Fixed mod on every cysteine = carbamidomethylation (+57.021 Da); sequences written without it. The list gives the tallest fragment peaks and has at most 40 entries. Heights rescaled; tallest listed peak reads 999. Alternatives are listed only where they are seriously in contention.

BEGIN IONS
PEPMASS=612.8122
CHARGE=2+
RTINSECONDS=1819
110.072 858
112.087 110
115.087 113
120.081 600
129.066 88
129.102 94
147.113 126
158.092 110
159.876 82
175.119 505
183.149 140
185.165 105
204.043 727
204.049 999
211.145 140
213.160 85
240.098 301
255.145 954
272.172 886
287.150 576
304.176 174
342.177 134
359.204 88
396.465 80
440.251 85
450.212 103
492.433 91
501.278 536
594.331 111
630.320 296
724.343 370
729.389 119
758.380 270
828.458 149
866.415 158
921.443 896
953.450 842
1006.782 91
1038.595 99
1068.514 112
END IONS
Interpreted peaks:
  175.119 y1+
  272.172 y2+
  359.204 y3+
  501.278 y5+
  630.320 y6+
  758.380 y7+
  921.443 y8+
  304.176 b2+
  724.343 b5+
  866.415 b7+
  953.450 b8+
  158.092 y1-NH3+
  255.145 y2-NH3+
  342.177 y3-NH3+
  287.150 b2-NH3+
  450.212 b3-NH3+
  112.087 R-NH3 immonium
  120.081 F immonium
Best candidate: FRYQEAASPR
Posterior probability: 0.99
Mods: none
Molecular formula: C54H81N17O16
Theoretical neutral mass: 1223.6047 Da
Matched intensity: 61%
From protein: Zinc finger protein 202 (ZNF202, O95125)
Position in protein: 52-61
Taxon: Homo sapiens
Precursor neutral mass: 1223.610 Da

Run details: The material is from Homo sapiens. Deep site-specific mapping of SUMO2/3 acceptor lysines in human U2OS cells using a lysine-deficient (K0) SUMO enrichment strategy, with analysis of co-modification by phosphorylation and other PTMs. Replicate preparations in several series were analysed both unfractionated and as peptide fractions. Recorded for this sample: strain: U2OS; material: cells; method: Q Exactive HF; fraction: F2. The protease here was trypsin. Precursors were fragmented using HCD.